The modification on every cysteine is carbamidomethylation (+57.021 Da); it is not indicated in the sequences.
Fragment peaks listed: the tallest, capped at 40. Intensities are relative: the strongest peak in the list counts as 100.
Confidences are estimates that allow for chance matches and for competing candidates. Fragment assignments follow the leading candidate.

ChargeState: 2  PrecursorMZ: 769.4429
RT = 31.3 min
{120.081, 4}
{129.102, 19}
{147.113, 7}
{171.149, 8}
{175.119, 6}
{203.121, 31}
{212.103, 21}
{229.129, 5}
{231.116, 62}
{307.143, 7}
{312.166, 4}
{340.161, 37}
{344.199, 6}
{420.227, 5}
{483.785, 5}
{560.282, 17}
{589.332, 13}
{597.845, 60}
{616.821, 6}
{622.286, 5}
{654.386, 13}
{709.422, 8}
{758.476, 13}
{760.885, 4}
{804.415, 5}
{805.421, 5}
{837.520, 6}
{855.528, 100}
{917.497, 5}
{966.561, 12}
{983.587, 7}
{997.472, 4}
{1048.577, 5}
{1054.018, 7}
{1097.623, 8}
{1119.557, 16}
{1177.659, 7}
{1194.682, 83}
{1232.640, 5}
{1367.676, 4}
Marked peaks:
147.113  y1
758.476  y7
855.528  y8
983.587  y9
1097.623  y10
1194.682  y11
597.845  y11++
654.386  y12++
231.116  b2
344.199  b3
129.102  y1-H2O
837.520  y8-H2O
966.561  y9-NH3
483.785  y9-NH3++
1177.659  y11-NH3
589.332  y11-NH3++
203.121  a2
212.103  int(PN)
340.161  int(PNQ)
Possible peptides:
1. MVIPNQPPLTATKK	0.99
Modifications: none
Matched intensity: 79%
Cleavages seen: 7 of 13
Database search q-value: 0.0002
From protein: Lipoma-preferred partner (LPP, Q93052)
Taxon: Homo sapiens
Observed mass: 1536.871 Da
Order taken from the database: M1-V2, P8-K13

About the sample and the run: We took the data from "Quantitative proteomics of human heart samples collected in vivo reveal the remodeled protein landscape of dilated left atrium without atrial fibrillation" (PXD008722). Source species: Homo sapiens. Experimental condition: material: right atrium biopsy; clinical group: mitral valve regurgitation; fraction: 5. The enzyme used for digestion was trypsin. Which instrument and fragmentation? Q Exactive and HCD.